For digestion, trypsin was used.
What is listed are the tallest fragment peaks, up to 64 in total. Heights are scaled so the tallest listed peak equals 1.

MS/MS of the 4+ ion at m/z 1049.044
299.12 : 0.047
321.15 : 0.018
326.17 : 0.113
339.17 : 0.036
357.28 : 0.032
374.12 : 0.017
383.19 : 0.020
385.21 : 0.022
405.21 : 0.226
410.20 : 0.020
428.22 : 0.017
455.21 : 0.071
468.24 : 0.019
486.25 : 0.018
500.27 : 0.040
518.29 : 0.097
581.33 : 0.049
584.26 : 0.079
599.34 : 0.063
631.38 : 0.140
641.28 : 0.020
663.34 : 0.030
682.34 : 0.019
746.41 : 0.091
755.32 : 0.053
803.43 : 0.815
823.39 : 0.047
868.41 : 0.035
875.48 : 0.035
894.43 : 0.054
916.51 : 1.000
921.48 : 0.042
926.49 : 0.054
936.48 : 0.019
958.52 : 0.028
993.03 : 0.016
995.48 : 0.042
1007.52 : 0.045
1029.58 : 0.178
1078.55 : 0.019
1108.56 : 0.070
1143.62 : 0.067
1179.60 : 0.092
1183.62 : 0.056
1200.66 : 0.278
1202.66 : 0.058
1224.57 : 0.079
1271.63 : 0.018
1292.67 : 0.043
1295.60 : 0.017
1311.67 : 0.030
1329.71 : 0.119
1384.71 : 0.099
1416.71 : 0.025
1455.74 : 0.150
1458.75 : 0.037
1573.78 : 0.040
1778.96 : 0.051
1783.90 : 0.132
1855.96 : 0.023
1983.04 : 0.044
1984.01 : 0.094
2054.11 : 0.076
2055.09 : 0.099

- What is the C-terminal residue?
  Arginine (R).

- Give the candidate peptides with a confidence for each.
  #1 VVGETIYLTAIQEDSHIIAPASTPIDEEGNILGDLIETR, probability 0.99

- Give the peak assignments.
  326.17 internal-PID; 374.12 internal-DEE; 385.21 b4; 405.21 y3; 455.21 internal-PIDE; 468.24 b5-H2O; 486.25 b5; 518.29 y4; 581.33 b6-H2O; 584.26 internal-PIDEE; 599.34 b6; 631.38 y5; 641.28 internal-PIDEEG; 746.41 y6; 803.43 y7; 875.48 b8; 916.51 y8; 926.49 b17-H2O^2; 958.52 b9-H2O; 1029.58 y9; 1143.62 y10; 1183.62 y11-NH3; 1200.66 y11; 1311.67 y12-H2O; 1329.71 y12; 1458.75 y13; 1573.78 y14; 1783.90 y16; 1983.04 b18; 2054.11 b19

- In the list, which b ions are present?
  b4, b5, b6, b8, b18 and b19.

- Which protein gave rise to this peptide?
  Bifunctional DNA-directed RNA polymerase subunit beta-beta' (rpoBC, O25806, Helicobacter pylori), residues 613 to 651.

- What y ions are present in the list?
  y3, y4, y5, y6, y7, y8, y9, y10, y11, y12, y13, y14 and y16.